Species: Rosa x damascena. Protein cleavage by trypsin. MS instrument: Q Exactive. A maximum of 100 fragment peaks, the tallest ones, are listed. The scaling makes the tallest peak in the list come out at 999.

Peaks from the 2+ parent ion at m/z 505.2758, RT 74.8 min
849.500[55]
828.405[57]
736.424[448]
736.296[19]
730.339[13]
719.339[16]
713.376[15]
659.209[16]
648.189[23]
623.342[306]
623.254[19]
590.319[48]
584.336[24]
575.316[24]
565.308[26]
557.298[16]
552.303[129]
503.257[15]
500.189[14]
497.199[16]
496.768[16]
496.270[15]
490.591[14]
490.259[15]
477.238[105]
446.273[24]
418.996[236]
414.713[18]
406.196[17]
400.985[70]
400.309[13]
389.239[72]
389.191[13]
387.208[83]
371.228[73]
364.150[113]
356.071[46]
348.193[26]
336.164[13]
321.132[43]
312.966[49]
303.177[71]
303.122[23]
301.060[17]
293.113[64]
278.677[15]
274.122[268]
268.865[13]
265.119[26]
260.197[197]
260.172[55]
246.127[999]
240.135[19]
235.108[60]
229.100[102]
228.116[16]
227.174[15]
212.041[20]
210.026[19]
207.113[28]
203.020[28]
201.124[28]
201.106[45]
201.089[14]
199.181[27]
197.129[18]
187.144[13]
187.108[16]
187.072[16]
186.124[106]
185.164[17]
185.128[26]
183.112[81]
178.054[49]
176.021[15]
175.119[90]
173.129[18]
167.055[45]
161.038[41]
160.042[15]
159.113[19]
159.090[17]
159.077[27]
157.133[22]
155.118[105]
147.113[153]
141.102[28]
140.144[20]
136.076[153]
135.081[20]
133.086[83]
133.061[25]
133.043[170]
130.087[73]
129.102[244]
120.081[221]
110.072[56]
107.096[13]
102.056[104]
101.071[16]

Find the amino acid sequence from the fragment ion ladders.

The precursor ion (m/z 505.2758, charge 2+) has a neutral mass of 1008.537 Da.

y ladder, starting at 19.018 for water plus a proton, read from the C-terminus:
y1 147.113: +128.095 = K
y2 260.197: +113.084 = L/I
y3 389.239: +129.042 = E
y4 552.303: +163.064 = Y
y5 623.342: +71.039 = A
y6 736.424: +113.082 = L/I
Between the last y ion and the whole peptide (MH+): 273.12 = a gap consistent with C(+57.02) + L/I, or S + W

b series, reading in from the N-terminus, initial value a proton (1.007):
b2 274.122: +273.115 = a gap consistent with C(+57.02) + L/I, or S + W
b3 387.208: +113.086 = L/I

These singly charged ions give only part of the sequence: <gap 273.115>LAYELK. Each L may be isoleucine.

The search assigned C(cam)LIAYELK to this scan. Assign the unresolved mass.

The gap of 273.115 is C(cam)L, calculated 273.115.
The whole peptide comes to 1008.531 Da, against 1008.537 measured.

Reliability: almost certain
Peak assignments:
m/z 246.127: a2
m/z 736.424: y6
m/z 623.342: y5
m/z 274.122: b2
m/z 129.102: y1-H2O
m/z 260.197: y2
m/z 133.043: a1
m/z 136.076: Y immonium
m/z 147.113: y1
m/z 552.303: y4
m/z 364.150: internal-AYE
m/z 477.238: internal-IAYE
m/z 102.056: E immonium
m/z 387.208: b3
m/z 130.087: y1-NH3
m/z 371.228: y3-H2O
m/z 389.239: y3
m/z 293.113: internal-YE
m/z 235.108: internal-AY
m/z 207.113: internal-AY-CO
m/z 199.181: internal-LI-CO
m/z 348.193: internal-IAY
m/z 265.119: internal-YE-CO
m/z 185.128: internal-IA
m/z 157.133: internal-IA-CO
m/z 406.196: internal-YEL
m/z 496.768: prec-H2O++ isotope
m/z 496.270: prec-H2O++
m/z 227.174: internal-LI